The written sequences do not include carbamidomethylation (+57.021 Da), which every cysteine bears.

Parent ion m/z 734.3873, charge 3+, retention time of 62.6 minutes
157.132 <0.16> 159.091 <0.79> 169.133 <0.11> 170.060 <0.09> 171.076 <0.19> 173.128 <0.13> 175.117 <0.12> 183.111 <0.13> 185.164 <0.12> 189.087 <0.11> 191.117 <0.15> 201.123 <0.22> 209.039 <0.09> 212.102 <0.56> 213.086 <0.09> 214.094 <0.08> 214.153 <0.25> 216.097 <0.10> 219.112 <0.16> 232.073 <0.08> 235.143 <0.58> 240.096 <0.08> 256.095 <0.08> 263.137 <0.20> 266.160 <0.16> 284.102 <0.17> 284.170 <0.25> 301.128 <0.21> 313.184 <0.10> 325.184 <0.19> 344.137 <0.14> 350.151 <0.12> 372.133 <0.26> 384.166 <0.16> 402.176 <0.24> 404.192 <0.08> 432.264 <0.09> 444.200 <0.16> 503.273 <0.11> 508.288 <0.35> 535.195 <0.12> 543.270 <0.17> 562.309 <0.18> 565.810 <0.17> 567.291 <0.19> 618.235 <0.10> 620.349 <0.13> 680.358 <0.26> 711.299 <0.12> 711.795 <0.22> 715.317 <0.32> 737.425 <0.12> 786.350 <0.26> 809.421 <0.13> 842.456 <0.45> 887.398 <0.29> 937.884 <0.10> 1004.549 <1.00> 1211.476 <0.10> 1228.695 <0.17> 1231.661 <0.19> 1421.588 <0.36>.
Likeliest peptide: LSSTEPNLQNIPVKGDYGLR
Confidence in the match: probable, 90%
Modified residues: none
Formula: C96H157N27O32
Mass error: -4.0 ppm
Share of listed intensity explained: 24%
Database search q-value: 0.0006
Observed mass: 2200.140 Da
Order not shown by the fragments: L1-S2, S3-E5, P6-L8, N10-I11, P12-D16, Y17-L19
Peak identities: 173.128: a2; 175.117: y1; 183.111: b2-H2O; 201.123: b2; 325.184: internal-PNL; 508.288: y4; 680.358: y12++; 842.456: y15++; 1004.549: y9; 1231.661: y11
Likely also present: VYWNTIPNCYTAGDVCHK, charge 3, m/z 733.33; its peaks: 263.137: b2; 284.170: y2; 444.200: y3; 543.270: y4; 715.317: y6; 786.350: y7; 887.398: y8; 1421.588: y12

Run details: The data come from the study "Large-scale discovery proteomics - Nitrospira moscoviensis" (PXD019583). Derived from Nitrospira moscoviensis. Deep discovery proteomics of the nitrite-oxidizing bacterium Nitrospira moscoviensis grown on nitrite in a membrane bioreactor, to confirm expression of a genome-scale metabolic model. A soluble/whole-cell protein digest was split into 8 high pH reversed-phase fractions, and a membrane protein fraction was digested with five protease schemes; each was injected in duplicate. Protease: trypsin. Instrument = Q Exactive.